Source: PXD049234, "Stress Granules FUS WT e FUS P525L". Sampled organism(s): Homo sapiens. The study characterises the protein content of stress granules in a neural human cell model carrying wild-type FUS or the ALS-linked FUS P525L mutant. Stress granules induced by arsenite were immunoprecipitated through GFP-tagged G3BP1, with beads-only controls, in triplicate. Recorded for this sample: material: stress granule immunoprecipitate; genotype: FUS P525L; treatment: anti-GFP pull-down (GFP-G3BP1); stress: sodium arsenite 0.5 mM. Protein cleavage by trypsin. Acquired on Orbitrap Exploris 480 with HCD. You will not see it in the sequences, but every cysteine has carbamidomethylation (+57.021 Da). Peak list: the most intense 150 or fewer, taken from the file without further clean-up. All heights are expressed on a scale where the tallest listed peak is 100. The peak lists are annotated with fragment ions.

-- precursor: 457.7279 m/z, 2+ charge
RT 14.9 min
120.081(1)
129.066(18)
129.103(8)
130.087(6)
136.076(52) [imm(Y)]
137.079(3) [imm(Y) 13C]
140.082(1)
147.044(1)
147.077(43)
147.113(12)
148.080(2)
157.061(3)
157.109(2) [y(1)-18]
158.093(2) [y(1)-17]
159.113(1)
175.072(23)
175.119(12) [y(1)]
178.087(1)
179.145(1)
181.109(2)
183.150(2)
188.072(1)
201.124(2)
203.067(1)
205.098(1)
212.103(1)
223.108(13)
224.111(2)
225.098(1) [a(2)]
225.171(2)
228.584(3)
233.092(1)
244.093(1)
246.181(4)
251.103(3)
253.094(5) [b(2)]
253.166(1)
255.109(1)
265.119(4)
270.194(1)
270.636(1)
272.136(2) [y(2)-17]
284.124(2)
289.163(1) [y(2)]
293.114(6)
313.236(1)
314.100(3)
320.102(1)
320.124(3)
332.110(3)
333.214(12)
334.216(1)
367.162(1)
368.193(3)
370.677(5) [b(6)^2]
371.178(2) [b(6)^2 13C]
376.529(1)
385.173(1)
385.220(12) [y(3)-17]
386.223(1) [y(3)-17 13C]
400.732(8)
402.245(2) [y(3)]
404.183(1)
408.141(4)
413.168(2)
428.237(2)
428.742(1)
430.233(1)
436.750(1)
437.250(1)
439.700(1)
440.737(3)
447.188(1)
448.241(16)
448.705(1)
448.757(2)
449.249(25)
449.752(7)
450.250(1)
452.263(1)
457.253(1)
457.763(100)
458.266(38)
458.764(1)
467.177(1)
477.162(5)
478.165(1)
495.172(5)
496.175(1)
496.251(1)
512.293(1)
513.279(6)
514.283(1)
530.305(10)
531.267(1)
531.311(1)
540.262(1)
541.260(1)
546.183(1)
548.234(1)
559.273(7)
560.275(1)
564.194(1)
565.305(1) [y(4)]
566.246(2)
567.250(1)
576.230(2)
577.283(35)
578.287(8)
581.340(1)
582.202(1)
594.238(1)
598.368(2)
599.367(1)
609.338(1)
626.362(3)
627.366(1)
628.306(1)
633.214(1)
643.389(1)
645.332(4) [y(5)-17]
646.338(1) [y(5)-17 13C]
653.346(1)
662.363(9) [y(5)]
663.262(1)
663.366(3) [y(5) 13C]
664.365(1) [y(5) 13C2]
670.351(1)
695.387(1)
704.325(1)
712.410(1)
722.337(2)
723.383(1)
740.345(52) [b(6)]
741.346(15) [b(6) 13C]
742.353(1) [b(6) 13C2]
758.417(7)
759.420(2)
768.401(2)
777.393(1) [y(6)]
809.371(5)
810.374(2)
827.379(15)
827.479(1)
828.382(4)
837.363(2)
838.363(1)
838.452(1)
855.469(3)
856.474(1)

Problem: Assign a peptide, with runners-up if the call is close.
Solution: HDPYINR
Est. probability: 95%

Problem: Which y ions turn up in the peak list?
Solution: y1, y2, y3, y4, y5 and y6.

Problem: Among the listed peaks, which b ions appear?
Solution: b2 and b6.

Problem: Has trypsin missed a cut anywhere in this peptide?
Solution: No.